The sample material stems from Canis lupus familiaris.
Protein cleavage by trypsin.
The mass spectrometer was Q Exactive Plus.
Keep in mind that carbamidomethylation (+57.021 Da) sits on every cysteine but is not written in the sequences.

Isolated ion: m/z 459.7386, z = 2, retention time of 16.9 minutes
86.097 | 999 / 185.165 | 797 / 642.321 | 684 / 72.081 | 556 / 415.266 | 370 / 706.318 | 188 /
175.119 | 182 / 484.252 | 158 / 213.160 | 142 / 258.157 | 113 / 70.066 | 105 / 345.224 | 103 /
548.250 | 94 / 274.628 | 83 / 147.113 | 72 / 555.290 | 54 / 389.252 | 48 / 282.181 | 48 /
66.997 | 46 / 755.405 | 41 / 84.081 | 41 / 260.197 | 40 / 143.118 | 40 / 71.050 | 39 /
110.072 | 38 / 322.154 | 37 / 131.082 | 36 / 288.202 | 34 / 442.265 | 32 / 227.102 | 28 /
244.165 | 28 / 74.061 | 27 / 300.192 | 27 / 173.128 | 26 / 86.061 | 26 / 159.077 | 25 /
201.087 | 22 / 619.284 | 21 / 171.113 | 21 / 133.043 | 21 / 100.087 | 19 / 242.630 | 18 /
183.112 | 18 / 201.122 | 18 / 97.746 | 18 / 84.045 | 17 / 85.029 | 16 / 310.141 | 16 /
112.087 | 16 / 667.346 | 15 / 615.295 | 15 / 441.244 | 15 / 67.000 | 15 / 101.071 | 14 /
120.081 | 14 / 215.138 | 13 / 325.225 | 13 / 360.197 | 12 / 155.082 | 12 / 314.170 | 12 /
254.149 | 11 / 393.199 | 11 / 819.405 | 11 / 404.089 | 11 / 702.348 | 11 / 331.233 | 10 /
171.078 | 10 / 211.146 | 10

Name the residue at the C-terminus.
Arginine, R.

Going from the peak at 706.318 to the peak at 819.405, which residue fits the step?
For a gap of 113.087, the match is leucine or isoleucine (L/I), with residue mass 113.084.

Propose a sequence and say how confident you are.
VISAPEM(ox)R
How sure: secure

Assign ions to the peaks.
y(1)	175.119
y(2)	322.154
y(4)	548.250
y(4)++	274.628
y(5)	619.284
y(6)	706.318
y(7)	819.405
b(2)	213.160
b(3)	300.192
y(2)-CH4SO	258.157
y(4)-CH4SO	484.252
y(4)-CH4SO++	242.630
y(5)-CH4SO	555.290
y(6)-CH4SO	642.321
y(7)-CH4SO	755.405
b(3)-H2O	282.181
a(2)	185.165
internal SA-CO	131.082
internal SA	159.077
internal IS-CO	173.128
internal IS-H2O	183.112
internal IS	201.122
internal PE	227.102
P immonium	70.066
V immonium	72.081
E-H2O immonium	84.045
L/I immonium	86.097
R-NH3 immonium	112.087